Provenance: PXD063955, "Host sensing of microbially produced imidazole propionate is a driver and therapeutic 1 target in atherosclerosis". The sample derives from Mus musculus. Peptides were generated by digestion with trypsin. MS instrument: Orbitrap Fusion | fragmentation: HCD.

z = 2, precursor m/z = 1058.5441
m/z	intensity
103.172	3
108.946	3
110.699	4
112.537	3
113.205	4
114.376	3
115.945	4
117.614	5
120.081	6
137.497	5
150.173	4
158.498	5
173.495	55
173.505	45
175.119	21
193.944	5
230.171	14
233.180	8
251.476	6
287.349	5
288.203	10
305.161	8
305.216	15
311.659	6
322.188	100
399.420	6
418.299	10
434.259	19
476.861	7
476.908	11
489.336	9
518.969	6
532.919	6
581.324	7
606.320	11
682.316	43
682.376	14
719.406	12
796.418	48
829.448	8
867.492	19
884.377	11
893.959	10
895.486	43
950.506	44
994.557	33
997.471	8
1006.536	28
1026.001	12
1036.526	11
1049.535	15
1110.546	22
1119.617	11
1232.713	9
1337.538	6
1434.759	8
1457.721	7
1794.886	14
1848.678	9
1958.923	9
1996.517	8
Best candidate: TDLEK[+304.2071]DIISDTSGDFR [secure]
Intensity explained: 42%
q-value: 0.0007
Protein match: Annexin A2 (Anxa2, P07356)
Taxon: Mus musculus
Measured neutral mass: 2115.074 Da
Assigned peaks: imm(F) = 120.081 | y1 = 175.119 | y2-NH3 = 305.161 | cleaved tag = 305.216 | y2 = 322.188 | y6 = 682.316 | y12^2+ = 829.448 | y8 = 884.377 | y13^2+ = 893.959 | y14^2+ = 950.506 | y9 = 997.471 | b6 = 1006.536 | precursor-H2O^2+ = 1049.535 | y10 = 1110.546 | b7 = 1119.617 | b8 = 1232.713 | b10 = 1434.759 | b14 = 1794.886